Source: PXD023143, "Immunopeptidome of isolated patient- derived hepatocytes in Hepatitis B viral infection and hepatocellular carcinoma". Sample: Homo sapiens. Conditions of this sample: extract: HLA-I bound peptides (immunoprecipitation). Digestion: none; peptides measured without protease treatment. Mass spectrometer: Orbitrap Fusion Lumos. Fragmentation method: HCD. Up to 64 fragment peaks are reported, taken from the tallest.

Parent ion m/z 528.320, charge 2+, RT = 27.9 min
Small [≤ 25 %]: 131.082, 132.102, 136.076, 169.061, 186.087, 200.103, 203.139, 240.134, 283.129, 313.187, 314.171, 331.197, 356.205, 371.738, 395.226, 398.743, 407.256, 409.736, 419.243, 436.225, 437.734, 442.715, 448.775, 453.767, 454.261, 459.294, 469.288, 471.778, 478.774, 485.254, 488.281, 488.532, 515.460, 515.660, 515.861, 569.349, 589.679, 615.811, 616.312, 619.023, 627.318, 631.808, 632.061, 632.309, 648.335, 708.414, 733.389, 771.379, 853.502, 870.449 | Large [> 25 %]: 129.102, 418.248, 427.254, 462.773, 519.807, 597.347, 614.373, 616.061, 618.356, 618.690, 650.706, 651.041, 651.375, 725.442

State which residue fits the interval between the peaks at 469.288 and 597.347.
The residue matching the gap of 128.059 is glutamine (Q), residue mass 128.059.

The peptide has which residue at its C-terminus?
Leucine or isoleucine [L/I].

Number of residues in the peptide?
Residues: 9.

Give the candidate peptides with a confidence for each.
RQALQKQAL, confident, 99%

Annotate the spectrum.
y1+ 132.102
int QA 200.103
y2+ 203.139
y3-H2O+ 313.187
y3-NH3+ 314.171
y3+ 331.197
b3+ 356.205
b7-H2O++ 418.248
b7++ 427.254
b8-H2O++ 453.767
b8-NH3++ 454.261
y4+ 459.294
b8++ 462.773
b4+ 469.288
parent-NH3++ 519.807
a5+ 569.349
b5+ 597.347
b6-NH3+ 708.414
b6+ 725.442
b7+ 853.502

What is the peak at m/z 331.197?
Assignment for m/z 331.197: y3+, i.e. the last 3 residues (QAL), charge 1+.

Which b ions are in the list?
b3, b4, b5, b6, b7 and b8.